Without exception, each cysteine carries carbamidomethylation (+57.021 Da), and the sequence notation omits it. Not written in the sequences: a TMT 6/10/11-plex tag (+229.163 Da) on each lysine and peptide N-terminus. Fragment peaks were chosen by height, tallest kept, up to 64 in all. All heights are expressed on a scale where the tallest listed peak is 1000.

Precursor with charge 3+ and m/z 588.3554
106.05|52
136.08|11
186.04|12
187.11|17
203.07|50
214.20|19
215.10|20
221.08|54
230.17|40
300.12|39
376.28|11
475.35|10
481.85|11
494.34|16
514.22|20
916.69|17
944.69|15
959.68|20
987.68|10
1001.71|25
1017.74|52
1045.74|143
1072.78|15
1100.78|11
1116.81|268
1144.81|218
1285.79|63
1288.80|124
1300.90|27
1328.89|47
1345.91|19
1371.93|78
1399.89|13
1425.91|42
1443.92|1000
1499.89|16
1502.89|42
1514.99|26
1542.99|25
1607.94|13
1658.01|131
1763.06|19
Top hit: KKTVPSDVDS
Probability correct: 0.99
Formula: C69[13C]12H138N15[15N]3O24
Calculated mass: 1762.0445 Da
Neutral mass: 1762.044 Da
Order not shown by the fragments: K1-K2, P5-S6
Marked peaks: 106.05 y1, 187.11 internal DV-CO, 203.07 y2-H2O, 215.10 internal DV, 221.08 y2, 230.17 whole tag, 300.12 internal PSD, 514.22 internal PSDVD, 916.69 a2, 944.69 b2, 1017.74 a3, 1045.74 b3, 1116.81 a4, 1144.81 b4, 1300.90 a6, 1328.89 b6, 1425.91 b7-H2O, 1443.92 b7, 1514.99 a8, 1542.99 b8, 1658.01 b9, 1763.06 precursor

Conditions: The sample was sourced from Homo sapiens. The peptides result from digestion with trypsin. Acquisition was done on Q Exactive HF-X. The peak lists were processed by MaxQuant, which moves fragments of known charge to their 1+ m/z.